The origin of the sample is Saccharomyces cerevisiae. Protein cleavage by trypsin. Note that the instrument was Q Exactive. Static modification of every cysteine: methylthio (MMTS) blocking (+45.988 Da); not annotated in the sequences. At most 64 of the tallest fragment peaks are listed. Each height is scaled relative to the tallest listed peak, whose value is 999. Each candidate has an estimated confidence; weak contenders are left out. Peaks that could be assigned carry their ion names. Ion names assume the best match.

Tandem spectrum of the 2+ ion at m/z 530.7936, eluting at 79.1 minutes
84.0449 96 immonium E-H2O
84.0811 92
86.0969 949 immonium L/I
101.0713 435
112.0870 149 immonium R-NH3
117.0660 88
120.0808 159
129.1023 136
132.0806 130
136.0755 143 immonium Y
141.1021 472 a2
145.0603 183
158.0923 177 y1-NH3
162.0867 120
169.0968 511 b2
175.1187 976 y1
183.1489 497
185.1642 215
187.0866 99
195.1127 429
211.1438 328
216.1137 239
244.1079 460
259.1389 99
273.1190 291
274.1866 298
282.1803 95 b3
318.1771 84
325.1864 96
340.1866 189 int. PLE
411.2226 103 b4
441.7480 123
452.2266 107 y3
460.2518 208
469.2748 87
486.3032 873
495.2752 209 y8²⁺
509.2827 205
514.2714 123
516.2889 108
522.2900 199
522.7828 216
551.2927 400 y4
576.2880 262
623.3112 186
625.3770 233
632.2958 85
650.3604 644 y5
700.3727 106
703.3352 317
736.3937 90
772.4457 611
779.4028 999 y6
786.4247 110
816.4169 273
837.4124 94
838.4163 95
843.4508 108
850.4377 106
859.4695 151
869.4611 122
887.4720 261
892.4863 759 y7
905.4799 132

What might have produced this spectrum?
- APLEVVNYR: 0.99

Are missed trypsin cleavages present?
There are none.